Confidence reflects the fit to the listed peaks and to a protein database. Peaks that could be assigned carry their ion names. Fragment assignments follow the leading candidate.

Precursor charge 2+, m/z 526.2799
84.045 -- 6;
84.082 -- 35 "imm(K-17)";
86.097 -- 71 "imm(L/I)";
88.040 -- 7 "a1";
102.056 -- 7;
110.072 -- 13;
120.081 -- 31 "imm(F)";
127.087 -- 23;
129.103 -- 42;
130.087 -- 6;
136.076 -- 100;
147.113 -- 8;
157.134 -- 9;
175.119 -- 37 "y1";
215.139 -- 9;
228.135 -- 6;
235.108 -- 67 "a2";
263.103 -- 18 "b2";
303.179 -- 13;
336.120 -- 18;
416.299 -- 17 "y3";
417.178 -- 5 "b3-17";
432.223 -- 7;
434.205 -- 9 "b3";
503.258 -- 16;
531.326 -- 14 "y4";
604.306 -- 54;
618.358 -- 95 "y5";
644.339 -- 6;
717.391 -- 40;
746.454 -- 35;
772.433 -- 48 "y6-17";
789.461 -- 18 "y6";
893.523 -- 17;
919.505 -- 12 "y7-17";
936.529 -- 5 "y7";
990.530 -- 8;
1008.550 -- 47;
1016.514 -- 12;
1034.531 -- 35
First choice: DFK(carb)SDIKR
How sure: low, 45%
Not ruled out: DFK(carb)SDLKR, low, 45%
The I/L forms fit the peaks equally well.
Neutral mass: 1050.545 Da

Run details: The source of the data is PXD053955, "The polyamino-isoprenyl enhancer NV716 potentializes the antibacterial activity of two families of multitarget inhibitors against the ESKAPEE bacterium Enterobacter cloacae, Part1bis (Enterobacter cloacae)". organism=Enterobacter cloacae. Experimental condition: strain: ATCC 23355; material: cell lysate; extract: streptavidin enrichment of click-labelled proteins. enzyme=trypsin. Tandem mass spectra were obtained on Q Exactive Plus. Peaks come from MaxQuant's processed lists, in which most multiply charged fragments are given as 1+.